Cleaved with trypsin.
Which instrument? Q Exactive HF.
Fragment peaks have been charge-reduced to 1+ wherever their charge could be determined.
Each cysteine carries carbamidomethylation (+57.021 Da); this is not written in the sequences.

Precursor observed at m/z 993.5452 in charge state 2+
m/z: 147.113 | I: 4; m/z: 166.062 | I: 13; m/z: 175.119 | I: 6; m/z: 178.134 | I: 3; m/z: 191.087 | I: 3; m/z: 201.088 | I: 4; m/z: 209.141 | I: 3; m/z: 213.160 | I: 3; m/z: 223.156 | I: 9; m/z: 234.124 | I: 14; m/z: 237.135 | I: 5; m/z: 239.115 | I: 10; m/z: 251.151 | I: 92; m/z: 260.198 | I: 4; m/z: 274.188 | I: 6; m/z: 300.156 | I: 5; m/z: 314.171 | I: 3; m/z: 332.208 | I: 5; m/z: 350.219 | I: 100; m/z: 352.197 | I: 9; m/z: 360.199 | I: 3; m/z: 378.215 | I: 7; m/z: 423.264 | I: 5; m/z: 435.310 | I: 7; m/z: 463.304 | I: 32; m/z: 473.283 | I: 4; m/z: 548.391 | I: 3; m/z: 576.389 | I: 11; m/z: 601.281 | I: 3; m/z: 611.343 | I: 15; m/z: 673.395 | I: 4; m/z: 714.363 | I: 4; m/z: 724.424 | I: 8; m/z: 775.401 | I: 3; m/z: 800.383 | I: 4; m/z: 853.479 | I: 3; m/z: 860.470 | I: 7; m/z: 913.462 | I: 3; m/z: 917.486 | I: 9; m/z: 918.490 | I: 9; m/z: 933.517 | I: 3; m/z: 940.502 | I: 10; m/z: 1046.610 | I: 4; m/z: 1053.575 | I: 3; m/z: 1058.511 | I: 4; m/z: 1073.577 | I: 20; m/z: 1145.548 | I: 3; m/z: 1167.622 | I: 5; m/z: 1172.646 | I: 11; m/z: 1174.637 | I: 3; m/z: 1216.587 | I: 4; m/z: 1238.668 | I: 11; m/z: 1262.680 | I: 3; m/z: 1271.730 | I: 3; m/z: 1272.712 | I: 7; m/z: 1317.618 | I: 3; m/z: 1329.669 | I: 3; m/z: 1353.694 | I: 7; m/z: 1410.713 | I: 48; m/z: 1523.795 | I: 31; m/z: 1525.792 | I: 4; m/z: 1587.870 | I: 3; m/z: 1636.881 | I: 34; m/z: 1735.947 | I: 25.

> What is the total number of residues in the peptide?
18 amino acid residues.

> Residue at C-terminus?
Lysine, written K.

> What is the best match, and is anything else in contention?
LHVIIGDANLSEISTYLK [99%]

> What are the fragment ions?
350.219 = b3; 251.151 = b2; 1410.713 = y13; 1636.881 = y15; 463.304 = b4; 1523.795 = y14; 1735.947 = y16; 611.343 = y5; 576.389 = b5; 1238.668 = y11; 940.502 = y8; 223.156 = a2; 724.424 = y6; 1353.694 = y12; 435.310 = a4; 237.135 = HV internal; 423.264 = y3; 1167.622 = y10; 332.208 = b3-H2O; 1046.610 = b10; 147.113 = y1; 260.198 = y2; 1053.575 = y9; 933.517 = b9; 1262.680 = b12; 213.160 = VI internal; 853.479 = y7; 548.391 = a5; 209.141 = HV-CO internal

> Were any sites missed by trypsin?
Count: 0.

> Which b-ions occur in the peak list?
b2, b3, b4, b5, b9, b10 and b12.

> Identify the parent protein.
Depupylase (dop, A0ABY3ZA86), residues 241 to 258.

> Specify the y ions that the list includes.
y1, y2, y3, y5, y6, y7, y8, y9, y10, y11, y12, y13, y14, y15 and y16.